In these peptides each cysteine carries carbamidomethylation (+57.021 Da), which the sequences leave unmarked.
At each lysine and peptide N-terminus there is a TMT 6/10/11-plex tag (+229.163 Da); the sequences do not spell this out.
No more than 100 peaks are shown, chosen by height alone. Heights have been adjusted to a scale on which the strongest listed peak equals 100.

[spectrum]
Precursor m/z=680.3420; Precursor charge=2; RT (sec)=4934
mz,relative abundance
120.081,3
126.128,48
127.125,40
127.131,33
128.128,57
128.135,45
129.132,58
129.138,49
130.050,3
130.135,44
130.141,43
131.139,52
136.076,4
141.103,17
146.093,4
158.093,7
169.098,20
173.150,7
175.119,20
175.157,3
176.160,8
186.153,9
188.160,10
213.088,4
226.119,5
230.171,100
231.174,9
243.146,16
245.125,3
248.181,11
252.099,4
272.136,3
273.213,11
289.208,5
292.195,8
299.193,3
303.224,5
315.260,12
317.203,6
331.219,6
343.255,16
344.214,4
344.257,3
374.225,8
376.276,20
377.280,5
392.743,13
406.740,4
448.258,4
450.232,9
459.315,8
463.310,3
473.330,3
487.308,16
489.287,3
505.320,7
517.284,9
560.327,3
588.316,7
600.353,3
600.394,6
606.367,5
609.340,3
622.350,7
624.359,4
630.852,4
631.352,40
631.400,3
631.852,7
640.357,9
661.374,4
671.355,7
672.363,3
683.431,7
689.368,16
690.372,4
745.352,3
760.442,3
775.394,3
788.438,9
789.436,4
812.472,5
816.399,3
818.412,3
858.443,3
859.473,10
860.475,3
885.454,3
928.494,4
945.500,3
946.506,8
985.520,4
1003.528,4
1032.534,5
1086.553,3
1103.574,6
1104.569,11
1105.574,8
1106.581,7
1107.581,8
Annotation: 175.119 y1; 450.232 y4; 317.203 b1; 374.225 b2; 487.308 b3; 600.394 b4; 158.093 y1-NH3; 245.125 y2-NH3; 775.394 y7-H3PO4; 945.500 y9-H3PO4; 683.431 b5-H3PO4; 812.472 b6-H3PO4; 289.208 a1; 459.315 a3; 631.352 p-H3PO4++; 230.171 cleaved tag; 126.128 tag reporter; 127.125 tag reporter; 127.131 tag reporter; 128.128 tag reporter; 128.135 tag reporter; 129.132 tag reporter; 129.138 tag reporter; 130.135 tag reporter; 130.141 tag reporter; 131.139 tag reporter; 231.174 cleaved tag isotope; 631.852 p-H3PO4++ isotope
Interpretation: SGLLT(ph)ETSSR
Certainty: confident, 99%
Could also be: none
Error: +3.6 ppm | Explained intensity: 61% | Bonds covered: 6 of 9 | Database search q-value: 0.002 | Protein match: CAP-Gly domain-containing linker protein 2 (Clip2, Q9Z0H8) | Position in protein: 338-347 | Precursor neutral mass: 1358.669 Da

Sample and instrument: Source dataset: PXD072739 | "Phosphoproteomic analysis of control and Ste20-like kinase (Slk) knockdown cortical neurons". The sample was taken from Mus musculus. Conditions of this sample: material: cultured cortical neurons; time: 14-15 days in vitro; medium: Basal Medium Eagle with B-27, FBS, glucose, L-glutamine; extract: phosphopeptide enrichment; mixed conditions: control vector (channels 126-128C) and Slk knockdown shRNA (channels 129N-131). The peptides come from proteins digested with trypsin. Recorded with HCD fragmentation (instrument: Q Exactive).